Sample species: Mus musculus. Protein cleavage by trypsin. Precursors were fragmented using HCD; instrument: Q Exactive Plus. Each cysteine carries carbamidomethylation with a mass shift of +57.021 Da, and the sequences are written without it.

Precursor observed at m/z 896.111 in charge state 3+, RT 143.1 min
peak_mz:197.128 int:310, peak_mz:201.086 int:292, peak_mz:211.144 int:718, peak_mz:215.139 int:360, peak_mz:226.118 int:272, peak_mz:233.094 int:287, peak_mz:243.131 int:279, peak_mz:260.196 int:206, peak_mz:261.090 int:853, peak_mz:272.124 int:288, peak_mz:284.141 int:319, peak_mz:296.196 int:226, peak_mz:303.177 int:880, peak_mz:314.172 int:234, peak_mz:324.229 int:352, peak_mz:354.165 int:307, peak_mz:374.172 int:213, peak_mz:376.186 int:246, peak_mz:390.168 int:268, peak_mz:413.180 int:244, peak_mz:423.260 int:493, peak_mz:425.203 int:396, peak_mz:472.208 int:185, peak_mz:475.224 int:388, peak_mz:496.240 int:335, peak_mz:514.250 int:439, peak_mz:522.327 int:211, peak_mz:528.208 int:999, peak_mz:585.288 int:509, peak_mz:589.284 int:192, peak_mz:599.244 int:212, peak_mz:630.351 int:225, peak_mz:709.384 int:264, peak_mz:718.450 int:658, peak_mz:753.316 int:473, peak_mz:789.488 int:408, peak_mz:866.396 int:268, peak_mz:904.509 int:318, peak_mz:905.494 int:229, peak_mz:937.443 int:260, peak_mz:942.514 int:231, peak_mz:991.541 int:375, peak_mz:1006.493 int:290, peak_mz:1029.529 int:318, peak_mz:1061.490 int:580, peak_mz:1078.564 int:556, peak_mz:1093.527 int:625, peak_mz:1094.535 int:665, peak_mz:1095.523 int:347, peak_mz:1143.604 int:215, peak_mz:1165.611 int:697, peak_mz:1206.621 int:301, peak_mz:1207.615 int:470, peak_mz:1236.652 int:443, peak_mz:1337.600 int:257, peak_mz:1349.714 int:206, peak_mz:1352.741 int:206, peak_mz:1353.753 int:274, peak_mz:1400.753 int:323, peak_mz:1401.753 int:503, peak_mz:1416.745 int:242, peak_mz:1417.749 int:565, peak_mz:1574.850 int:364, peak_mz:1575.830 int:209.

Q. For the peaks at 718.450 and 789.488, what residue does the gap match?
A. The distance between the peaks is 71.038, which fits the residue mass of alanine (A), 71.037.

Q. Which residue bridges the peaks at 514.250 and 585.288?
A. Spacing 71.038 -> alanine (A), residue mass 71.037.

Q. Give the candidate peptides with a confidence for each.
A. ELEAAAPWEDPGALASSSDAPVVYLK
Confidence: confident, 99%

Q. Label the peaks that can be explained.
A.
* 215.14 = a(2)
* 226.12 = PGA internal
* 243.13 = b(2)
* 260.20 = y(2)
* 272.12 = EAA internal
* 296.20 = PVV internal
* 314.17 = LEA internal
* 354.17 = b(3)-H2O
* 413.18 = PWE internal
* 423.26 = y(3)
* 425.20 = b(4)-H2O
* 496.24 = b(5)-H2O
* 514.25 = b(5)
* 522.33 = y(4)
* 528.21 = PWED internal
* 585.29 = b(6)
* 718.45 = y(6)
* 789.49 = y(7)
* 904.51 = y(8)
* 991.54 = y(9)
* 1078.56 = y(10)
* 1165.61 = y(11)
* 1236.65 = y(12)
* 1337.60 = b(13)
* 1349.71 = y(13)
* 1574.85 = y(16)
Another precursor seems to contribute: MELPIISSAM(ox)LIGDQR, 2+, precursor 895.46. Ions: b(2) 261.09, y(2) 303.18, b(3) 374.17, y(4) 475.22, y(9) 1006.49, y(10) 1093.53, y(11) 1206.62, y(13) 1416.75